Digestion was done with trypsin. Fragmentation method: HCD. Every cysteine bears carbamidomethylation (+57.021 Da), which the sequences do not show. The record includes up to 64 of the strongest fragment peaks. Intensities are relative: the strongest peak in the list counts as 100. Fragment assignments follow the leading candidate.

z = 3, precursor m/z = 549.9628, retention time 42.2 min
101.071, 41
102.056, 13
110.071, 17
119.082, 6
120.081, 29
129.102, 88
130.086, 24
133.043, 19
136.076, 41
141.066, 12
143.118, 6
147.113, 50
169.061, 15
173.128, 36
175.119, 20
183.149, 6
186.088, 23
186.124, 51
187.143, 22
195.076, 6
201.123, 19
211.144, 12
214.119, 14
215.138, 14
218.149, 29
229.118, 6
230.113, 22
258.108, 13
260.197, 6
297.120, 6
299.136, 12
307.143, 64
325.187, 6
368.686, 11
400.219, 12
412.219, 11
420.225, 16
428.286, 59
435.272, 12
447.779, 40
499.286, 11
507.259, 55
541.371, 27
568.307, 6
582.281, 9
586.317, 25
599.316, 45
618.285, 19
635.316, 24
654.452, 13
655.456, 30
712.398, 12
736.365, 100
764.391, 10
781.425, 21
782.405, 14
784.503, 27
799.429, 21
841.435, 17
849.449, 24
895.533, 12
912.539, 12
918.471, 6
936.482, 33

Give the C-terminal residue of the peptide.
Lysine, written K.

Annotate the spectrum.
  147.113 y1 +K
  307.143 y2 +C
  420.225 y3 +L
  507.259 y4 +S
  635.316 y5 +Q
  736.365 y6 +T
  368.686 y6^2
  849.449 y7 +I
  936.482 y8 +S
  214.119 b2 +NV
  599.316 b5 +KQE
  712.398 b6 +L
  799.429 b7 +S
  400.219 b7^2
  129.102 y1-H2O
  130.086 y1-NH3
  618.285 y5-NH3
  918.471 y8-H2O
  325.187 b3-NH3
  781.425 b7-H2O
  782.405 b7-NH3
  186.124 a2
  173.128 int LS-CO
  187.143 int IT-CO
  201.123 int LS
  215.138 int IT
  230.113 int TQ
  258.108 int QE
  499.286 int KQEL
  101.071 immonium Q
  102.056 immonium E
  133.043 immonium C(cam)

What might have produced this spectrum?
#1 NVKQELSITQSLCK (very high, 99%)

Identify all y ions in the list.
y1, y2, y3, y4, y5, y6, y7 and y8.